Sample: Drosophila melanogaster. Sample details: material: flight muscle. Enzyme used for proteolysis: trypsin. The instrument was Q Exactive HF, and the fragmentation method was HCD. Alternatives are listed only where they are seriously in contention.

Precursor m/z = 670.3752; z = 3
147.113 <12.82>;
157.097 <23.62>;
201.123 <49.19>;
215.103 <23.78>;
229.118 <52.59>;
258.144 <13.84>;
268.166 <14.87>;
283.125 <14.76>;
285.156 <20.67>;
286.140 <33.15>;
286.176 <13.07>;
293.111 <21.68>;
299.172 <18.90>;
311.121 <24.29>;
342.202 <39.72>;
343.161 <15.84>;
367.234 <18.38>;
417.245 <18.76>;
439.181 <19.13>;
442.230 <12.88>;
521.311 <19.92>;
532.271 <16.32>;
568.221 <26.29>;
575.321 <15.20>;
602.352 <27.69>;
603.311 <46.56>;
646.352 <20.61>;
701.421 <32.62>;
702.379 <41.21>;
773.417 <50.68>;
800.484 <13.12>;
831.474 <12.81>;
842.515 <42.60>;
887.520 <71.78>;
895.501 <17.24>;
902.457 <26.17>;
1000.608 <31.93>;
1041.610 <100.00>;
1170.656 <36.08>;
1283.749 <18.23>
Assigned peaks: 1041.610: y8, 1170.656: y9, 286.140: internal VDA, 157.097: b2, 285.156: internal AVN, 646.352: y5, 521.311: y8^2, 299.172: internal NAL, 1283.749: y10, 575.321: y4, 258.144: y2-H2O, 442.230: b5, 147.113: y1, 831.474: y6
Assignment: GVVDAVNALEPIK[Carbamidomethyl]AWIEK
Conf.: medium
Precursor neutral mass: 2008.104 Da